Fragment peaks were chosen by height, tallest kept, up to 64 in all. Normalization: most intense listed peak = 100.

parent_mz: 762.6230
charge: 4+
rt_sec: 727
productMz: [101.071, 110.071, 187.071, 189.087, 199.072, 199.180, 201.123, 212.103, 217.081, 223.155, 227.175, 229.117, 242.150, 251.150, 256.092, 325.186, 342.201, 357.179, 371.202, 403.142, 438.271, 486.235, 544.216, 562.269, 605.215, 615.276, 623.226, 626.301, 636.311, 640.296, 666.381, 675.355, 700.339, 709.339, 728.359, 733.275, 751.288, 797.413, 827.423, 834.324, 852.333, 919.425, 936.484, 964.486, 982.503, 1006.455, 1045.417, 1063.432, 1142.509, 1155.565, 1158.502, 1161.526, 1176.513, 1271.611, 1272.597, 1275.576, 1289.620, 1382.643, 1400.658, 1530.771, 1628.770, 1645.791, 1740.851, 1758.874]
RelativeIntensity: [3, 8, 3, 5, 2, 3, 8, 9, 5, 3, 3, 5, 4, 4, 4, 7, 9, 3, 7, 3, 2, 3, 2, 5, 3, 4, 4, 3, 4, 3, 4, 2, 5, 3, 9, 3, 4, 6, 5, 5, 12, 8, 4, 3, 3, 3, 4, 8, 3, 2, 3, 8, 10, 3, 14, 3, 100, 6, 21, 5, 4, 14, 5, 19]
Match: DTGEGYQTPNIILDIQPGGNHVIEDSHK
Conf.: secure
Monoisotopic mass: 3046.4632 Da; Intensity explained: 88%; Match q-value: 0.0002; Precursor neutral mass: 3046.463 Da; Order taken from the database: D1-T2, G3-E4, G5-Y6, P9-N10, P17-N20, H27-K28
Peak assignments:
371.202,y3 +SHK
486.235,y4 +D
615.276,y5 +E
728.359,y6 +I
827.423,y7 +V
964.486,y8 +H
709.339,y13++
1530.771,y14 +I
1645.791,y15 +D
936.484,y17++ +IL
217.081,b2 +DT
403.142,b4 +GE
623.226,b6 +GY
751.288,b7 +Q
852.333,b8 +T
1063.432,b10 +PN
1176.513,b11 +I
1289.620,b12 +I
1758.874,b16
1382.643,b26++
636.311,y12-H2O++
1400.658,y13-NH3
700.339,y13-H2O++
1628.770,y15-NH3
199.072,b2-H2O
256.092,b3-H2O
605.215,b6-H2O
733.275,b7-H2O
834.324,b8-H2O
1045.417,b10-H2O
1158.502,b11-H2O
1271.611,b12-H2O
1272.597,b12-NH3
1740.851,b16-H2O
189.087,a2
187.071,internal-GE
199.180,internal-II-CO
201.123,internal-LD-CO
212.103,internal-PN
227.175,internal-II
229.117,internal-LD
242.150,internal-IQ
325.186,internal-PNI
342.201,internal-ILD
357.179,internal-DIQ
438.271,internal-PNII
562.269,internal-PGGNHV
666.381,internal-PNIILD
101.071,imm Q
110.071,imm H

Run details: Digestion: trypsin. Recorded on Orbitrap Fusion Lumos.